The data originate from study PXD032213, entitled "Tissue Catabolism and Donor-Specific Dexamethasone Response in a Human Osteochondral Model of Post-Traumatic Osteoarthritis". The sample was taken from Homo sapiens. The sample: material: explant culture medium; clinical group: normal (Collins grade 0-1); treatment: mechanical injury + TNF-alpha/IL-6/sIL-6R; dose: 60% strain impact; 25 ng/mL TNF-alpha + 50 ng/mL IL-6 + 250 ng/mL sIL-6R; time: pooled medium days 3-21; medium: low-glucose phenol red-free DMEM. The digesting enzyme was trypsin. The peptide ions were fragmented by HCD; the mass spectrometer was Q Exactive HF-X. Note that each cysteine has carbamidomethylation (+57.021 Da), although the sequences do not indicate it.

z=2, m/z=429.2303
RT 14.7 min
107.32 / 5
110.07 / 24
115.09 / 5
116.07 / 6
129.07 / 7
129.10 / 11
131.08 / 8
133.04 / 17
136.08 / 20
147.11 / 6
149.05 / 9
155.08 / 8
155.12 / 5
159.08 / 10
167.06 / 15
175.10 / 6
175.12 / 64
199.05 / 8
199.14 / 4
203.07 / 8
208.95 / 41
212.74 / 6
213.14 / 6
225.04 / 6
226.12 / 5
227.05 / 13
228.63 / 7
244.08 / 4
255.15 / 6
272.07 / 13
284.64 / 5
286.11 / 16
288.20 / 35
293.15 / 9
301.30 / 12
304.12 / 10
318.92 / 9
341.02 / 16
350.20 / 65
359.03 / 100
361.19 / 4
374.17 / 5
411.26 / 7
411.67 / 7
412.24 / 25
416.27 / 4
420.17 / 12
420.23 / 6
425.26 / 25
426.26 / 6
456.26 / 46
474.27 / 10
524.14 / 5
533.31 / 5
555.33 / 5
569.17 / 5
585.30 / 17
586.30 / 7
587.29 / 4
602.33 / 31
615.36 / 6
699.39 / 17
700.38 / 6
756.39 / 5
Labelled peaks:
y1 +R: 175.12
y2 +L: 288.20
y3 +Q: 416.27
y5 +GE: 602.33
y6 +P: 699.39
y6(2+): 350.20
b2 +TG: 159.08
y5-17: 585.30
y5-17(2+): 293.15
a2: 131.08
prec-18(2+): 420.23
Peptide candidates:
* TGPGEQLR 99%
Modifications: none; Explained intensity: 30%; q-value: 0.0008; From protein: Cartilage oligomeric matrix protein (COMP, P49747); Organism: Homo sapiens; Precursor neutral mass: 856.446 Da